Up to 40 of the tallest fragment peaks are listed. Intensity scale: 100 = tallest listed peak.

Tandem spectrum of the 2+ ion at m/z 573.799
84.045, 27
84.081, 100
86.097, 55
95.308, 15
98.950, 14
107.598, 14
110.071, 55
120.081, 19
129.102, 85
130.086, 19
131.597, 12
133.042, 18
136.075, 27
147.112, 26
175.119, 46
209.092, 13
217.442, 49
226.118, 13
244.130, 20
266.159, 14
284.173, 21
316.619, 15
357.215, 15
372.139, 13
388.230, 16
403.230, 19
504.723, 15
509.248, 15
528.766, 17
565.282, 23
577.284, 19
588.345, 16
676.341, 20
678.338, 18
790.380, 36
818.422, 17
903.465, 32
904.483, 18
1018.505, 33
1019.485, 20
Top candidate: KDINSWVER
Estimated confidence: 99%
Also possible: none
Modified residues: none; Chemical formula: C50H79N15O16; Calculated mass: 1145.5829 Da; Matched intensity: 42%; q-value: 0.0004; Protein: Serpin B10 (SERPINB10, P48595); Protein positions: 152-160; Organism: Homo sapiens; Neutral mass: 1145.583 Da; Stretches of unproven order: S5-W6, V7-E8
Peak labels:
84.045, 27 <immonium E-H2O>
84.081, 100 <immonium K-NH3>
86.097, 55 <immonium L/I>
95.308, 15 <?>
98.950, 14 <?>
107.598, 14 <?>
110.071, 55 <?>
120.081, 19 <?>
129.102, 85 <?>
130.086, 19 <?>
131.597, 12 <?>
133.042, 18 <?>
136.075, 27 <?>
147.112, 26 <?>
175.119, 46 <y1>
209.092, 13 <?>
217.442, 49 <?>
226.118, 13 <b2-H2O>
244.130, 20 <b2>
266.159, 14 <?>
284.173, 21 <?>
316.619, 15 <?>
357.215, 15 <b3>
372.139, 13 <?>
388.230, 16 <?>
403.230, 19 <y3>
504.723, 15 <?>
509.248, 15 <?>
528.766, 17 <?>
565.282, 23 <parent-NH3++>
577.284, 19 <?>
588.345, 16 <?>
676.341, 20 <y5>
678.338, 18 <?>
790.380, 36 <y6>
818.422, 17 <?>
903.465, 32 <y7>
904.483, 18 <?>
1018.505, 33 <y8>
1019.485, 20 <?>

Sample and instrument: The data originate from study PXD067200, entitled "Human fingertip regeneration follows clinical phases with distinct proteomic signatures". Biological source: Homo sapiens. Human fingertip amputations were treated with a silicone finger cap with a reservoir from which wound fluid was collected at regular intervals during regeneration. Wound fluid proteomes were profiled by gel-based LC-MS/MS to characterize four clinically defined regeneration phases (coagulation, hypergranulation, proliferation, epithelialization). Each wound fluid sample was separated on a gel and cut into several regions that were measured separately. Proteins were digested with trypsin. Measured on Q Exactive HF.